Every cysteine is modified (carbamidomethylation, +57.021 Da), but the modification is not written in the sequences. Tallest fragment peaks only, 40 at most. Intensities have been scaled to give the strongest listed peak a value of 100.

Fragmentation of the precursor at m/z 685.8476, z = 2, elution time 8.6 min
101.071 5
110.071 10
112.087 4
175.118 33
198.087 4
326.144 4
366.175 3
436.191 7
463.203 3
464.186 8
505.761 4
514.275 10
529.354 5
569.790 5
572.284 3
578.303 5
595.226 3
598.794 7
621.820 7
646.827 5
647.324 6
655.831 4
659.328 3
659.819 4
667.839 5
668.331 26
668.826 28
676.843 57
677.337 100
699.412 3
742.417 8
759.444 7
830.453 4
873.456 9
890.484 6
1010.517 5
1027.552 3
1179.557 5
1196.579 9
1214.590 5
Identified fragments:
m/z 175.118: y1
m/z 529.354: y4
m/z 759.444: y6
m/z 890.484: y7
m/z 1027.552: y8
m/z 514.275: y8^2
m/z 578.303: y9^2
m/z 621.820: y10^2
m/z 1196.579: b10
m/z 598.794: b10^2
m/z 742.417: y6-17
m/z 873.456: y7-17
m/z 1010.517: y8-17
m/z 505.761: y8-17^2
m/z 569.790: y9-17^2
m/z 198.087: b2-18
m/z 326.144: b3-18
m/z 463.203: b4-18
m/z 464.186: b4-17
m/z 595.226: b5-17
m/z 1179.557: b10-17
m/z 101.071: a1
m/z 676.843: precursor-18^2
m/z 677.337: precursor-17^2
m/z 110.071: Imm-H
m/z 112.087: Imm-R-17
Plausible peptides: {"QSQHMTEVVRR": "99%"}
Mods: none; Calculated monoisotopic mass: 1369.6885 Da; Mass error: -5.7 ppm; Share of listed intensity explained: 75%; Cleavages seen: 7 of 10; Order not shown by the fragments: T6-E7, V8-R10

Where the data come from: Derived from Homo sapiens. The sample: strain: HEK293; material: cells; extract: total proteome; method: SILAC labelling; fraction: 13. Digestion of the proteins employed trypsin. The data were collected using HCD fragmentation.